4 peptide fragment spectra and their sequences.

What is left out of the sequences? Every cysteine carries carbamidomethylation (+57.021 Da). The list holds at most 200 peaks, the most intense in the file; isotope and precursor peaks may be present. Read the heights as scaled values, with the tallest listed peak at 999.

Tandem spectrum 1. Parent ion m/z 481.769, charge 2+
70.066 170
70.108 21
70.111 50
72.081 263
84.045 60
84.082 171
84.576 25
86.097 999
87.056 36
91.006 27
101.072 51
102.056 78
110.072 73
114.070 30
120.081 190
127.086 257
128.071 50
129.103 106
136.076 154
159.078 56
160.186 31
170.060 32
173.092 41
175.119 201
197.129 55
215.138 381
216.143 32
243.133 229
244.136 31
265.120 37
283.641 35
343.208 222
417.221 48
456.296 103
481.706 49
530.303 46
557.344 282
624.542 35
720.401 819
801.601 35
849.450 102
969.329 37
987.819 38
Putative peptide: LEYTIPAR
Estimated probability: 99%
Intensity explained: 67% | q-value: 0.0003 | Order not fixed by the main ion series: P6-A7
Fragment matches:
* 86.097 = imm(L/I)
* 720.401 = y6
* 215.138 = a2
* 557.344 = y5
* 243.133 = b2
* 343.208 = y3
* 175.119 = y1
* 70.066 = imm(P)
* 136.076 = imm(Y)
* 456.296 = y4
* 849.450 = y7
* 102.056 = imm(E)
* 84.045 = imm(E-H2O)
* 265.120 = internal YT
* 216.143 = a2 M+1
* 244.136 = b2 M+1

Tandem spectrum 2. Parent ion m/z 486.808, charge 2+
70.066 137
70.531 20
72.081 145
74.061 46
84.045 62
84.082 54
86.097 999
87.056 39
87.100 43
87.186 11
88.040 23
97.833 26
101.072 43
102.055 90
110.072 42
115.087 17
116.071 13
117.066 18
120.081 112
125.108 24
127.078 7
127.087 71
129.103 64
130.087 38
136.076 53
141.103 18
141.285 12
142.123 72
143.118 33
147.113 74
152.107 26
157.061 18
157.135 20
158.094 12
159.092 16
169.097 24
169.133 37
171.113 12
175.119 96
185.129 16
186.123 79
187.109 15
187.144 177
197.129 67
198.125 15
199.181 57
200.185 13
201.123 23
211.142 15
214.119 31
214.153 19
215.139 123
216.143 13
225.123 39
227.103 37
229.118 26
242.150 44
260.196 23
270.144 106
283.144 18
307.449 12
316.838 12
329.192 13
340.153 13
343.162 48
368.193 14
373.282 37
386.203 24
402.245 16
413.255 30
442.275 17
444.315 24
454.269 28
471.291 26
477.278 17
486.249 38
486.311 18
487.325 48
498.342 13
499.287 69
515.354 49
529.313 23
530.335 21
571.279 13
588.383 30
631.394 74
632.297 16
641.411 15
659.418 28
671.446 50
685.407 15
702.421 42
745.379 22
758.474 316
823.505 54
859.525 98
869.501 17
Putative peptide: LTSGVAALLK
Estimated probability: 99%
Intensity explained: 51% | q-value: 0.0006 | Protein match: Dihydrolipoyl dehydrogenase (lpdV, Q9I1L9) | Residues: 99-108 | Organism: Pseudomonas aeruginosa | Order not fixed by the main ion series: G4-V5
Fragment matches:
* 86.097 = imm(L/I)
* 758.474 = y8
* 187.144 = a2
* 72.081 = imm(V)
* 215.139 = b2
* 859.525 = y9
* 147.113 = y1
* 197.129 = b2-H2O
* 129.103 = y1-H2O
* 84.082 = imm(K-NH3)
* 671.446 = y7
* 515.354 = y5
* 74.061 = imm(T)
* 242.150 = internal VAA
* 87.100 = imm(L/I) M+1
* 130.087 = y1-NH3
* 373.282 = y3
* 143.118 = internal VA-CO
* 444.315 = y4
* 260.196 = y2
* 157.135 = internal AL-CO
* 185.129 = internal AL
* 216.143 = b2 M+1
* 171.113 = internal VA

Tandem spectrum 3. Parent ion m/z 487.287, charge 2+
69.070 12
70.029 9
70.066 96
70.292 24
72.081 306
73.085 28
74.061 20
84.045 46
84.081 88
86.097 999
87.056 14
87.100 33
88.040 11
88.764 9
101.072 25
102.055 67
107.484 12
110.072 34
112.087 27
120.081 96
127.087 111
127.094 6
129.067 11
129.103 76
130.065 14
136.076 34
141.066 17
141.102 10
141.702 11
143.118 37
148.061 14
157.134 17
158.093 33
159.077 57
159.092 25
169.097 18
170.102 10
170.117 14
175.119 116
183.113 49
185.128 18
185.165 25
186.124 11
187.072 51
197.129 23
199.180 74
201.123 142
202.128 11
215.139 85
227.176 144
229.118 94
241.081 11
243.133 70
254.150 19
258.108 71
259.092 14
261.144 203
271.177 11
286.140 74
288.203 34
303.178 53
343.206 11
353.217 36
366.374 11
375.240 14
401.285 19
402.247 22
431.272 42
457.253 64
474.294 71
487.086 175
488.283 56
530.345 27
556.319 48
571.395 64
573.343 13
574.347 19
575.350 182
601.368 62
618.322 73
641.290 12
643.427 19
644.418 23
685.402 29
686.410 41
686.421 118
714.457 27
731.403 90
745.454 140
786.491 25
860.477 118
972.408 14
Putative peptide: LDGLTVISR
Estimated probability: 98%
Intensity explained: 46% | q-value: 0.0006 | Order not fixed by the main ion series: I7-S8
Fragment matches:
* 86.097 = imm(L/I)
* 72.081 = imm(V)
* 575.350 = y5
* 201.123 = a2
* 745.454 = y7
* 860.477 = y8
* 175.119 = y1
* 229.118 = b2
* 215.139 = internal LT
* 286.140 = b3
* 474.294 = y4
* 87.100 = imm(L/I) M+1
* 158.093 = y1-NH3
* 73.085 = imm(V) M+1
* 112.087 = imm(R-NH3)
* 197.129 = internal LT-H2O
* 74.061 = imm(T)
* 375.240 = y3
* 88.040 = imm(D)
* 202.128 = a2 M+1

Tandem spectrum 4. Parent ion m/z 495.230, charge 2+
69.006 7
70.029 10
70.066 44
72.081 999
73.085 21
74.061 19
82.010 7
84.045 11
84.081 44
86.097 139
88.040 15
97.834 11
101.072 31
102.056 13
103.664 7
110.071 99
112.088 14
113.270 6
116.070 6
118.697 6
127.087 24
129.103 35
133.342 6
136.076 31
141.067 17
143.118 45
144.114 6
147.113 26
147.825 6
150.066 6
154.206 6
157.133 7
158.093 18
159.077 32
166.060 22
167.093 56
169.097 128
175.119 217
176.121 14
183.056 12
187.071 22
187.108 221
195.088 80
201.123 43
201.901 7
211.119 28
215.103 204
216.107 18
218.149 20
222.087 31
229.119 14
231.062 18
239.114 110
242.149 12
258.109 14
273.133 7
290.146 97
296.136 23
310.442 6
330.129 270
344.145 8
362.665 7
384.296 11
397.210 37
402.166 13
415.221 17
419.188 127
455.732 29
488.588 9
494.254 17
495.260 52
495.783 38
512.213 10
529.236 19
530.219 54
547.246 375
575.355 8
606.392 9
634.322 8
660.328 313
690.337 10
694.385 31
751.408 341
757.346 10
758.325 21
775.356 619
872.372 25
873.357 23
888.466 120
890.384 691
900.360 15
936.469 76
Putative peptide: VDDLQEDR
Estimated probability: 99%
Intensity explained: 71% | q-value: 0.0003 | Order not fixed by the main ion series: none
Fragment matches:
* 72.081 = imm(V)
* 890.384 = y7
* 775.356 = y6
* 547.246 = y4
* 660.328 = y5
* 330.129 = b3
* 187.108 = a2
* 175.119 = y1
* 215.103 = b2
* 86.097 = imm(L/I)
* 419.188 = y3
* 290.146 = y2
* 530.219 = y4-NH3
* 201.123 = internal DL-CO
* 101.072 = imm(Q)
* 872.372 = y7-H2O
* 873.357 = y7-NH3
* 758.325 = y6-NH3
* 73.085 = imm(V) M+1
* 529.236 = y4-H2O
* 216.107 = b2 M+1
* 158.093 = y1-NH3
* 231.062 = internal DD
* 88.040 = imm(D)
* 112.088 = imm(R-NH3)
* 258.109 = internal QE
* 229.119 = internal DL
* 176.121 = y1 M+1
* 402.166 = y3-NH3
* 102.056 = imm(E)
* 242.149 = internal LQ
* 84.045 = imm(E-H2O)
* 757.346 = y6-H2O
* 344.145 = internal DDL

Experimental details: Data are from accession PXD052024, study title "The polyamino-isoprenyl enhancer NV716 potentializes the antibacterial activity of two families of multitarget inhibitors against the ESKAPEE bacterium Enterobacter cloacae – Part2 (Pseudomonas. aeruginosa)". Source organism: Pseudomonas aeruginosa BWHPSA046. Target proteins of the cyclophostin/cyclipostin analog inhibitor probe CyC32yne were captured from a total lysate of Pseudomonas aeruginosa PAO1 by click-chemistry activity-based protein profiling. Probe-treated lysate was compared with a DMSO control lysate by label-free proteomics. Sample conditions: strain: PAO1; material: total cell lysate; extract: streptavidin enrichment of desthiobiotin-clicked proteins. Cleavage enzyme: trypsin. Data acquired on Q Exactive Plus. The peak lists were processed by MaxQuant, which moves fragments of known charge to their 1+ m/z.